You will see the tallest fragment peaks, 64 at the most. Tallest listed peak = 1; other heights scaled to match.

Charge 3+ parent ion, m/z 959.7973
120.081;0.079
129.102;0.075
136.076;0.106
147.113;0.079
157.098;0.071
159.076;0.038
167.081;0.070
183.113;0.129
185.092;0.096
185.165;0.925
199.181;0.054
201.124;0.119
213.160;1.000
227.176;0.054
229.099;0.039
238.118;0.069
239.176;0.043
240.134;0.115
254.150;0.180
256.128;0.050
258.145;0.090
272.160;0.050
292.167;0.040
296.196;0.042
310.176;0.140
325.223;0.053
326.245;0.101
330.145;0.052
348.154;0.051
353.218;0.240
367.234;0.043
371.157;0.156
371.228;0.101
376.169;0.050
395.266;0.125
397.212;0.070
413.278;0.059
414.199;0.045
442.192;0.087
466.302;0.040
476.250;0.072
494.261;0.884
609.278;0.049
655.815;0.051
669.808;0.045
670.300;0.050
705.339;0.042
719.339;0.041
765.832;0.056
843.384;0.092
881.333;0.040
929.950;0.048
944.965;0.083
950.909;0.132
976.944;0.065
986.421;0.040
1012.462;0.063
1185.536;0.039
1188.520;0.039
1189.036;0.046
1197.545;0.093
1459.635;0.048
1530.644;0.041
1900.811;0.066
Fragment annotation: none
Plausible peptides: no peptide assigned
Precursor neutral mass: 2876.370 Da

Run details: Proteolytic enzyme: trypsin. The peptide ions were fragmented by HCD; the mass spectrometer was Q Exactive Plus.